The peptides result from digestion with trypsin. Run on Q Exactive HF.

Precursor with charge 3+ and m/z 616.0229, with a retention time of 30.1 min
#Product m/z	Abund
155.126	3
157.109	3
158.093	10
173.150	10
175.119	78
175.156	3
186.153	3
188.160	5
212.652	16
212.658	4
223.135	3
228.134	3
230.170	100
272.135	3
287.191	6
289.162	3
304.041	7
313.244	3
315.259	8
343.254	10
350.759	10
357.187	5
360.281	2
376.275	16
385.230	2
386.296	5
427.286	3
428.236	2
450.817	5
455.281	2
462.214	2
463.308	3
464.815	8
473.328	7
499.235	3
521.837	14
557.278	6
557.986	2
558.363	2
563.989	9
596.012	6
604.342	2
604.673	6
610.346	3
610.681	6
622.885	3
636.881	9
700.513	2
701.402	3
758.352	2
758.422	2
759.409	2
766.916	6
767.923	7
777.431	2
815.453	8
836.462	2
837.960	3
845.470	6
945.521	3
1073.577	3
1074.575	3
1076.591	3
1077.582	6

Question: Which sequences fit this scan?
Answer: (+229.16)-IK(+229.16)VENTEENRR
Conf.: high, 99%
Next best: nothing close

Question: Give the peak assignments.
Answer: intact tag at 230.170, y_1 at 175.119, b_5++ at 521.837, y_1-NH3 at 158.093, b_2++ at 350.759, b_1 at 343.254, b_7++ at 636.881, b_4++ at 464.815, a_1 at 315.259, y_4-NH3 at 557.278, b_8++ at 701.402, y_1-H2O at 157.109, precursor-NH3+++ at 610.346, y_3++ at 223.135, y_3-NH3 at 428.236, b_9++ at 758.422, b_2 at 700.513

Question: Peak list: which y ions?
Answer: y1 and y3.

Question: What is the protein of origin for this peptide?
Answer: Fructose-bisphosphate aldolase B (Aldob, Q91Y97), residues 47 to 57.

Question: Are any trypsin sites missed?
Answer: 2, after K2 and R10.

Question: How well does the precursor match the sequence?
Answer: -0.3 ppm, based on a calculated m/z of 616.0231.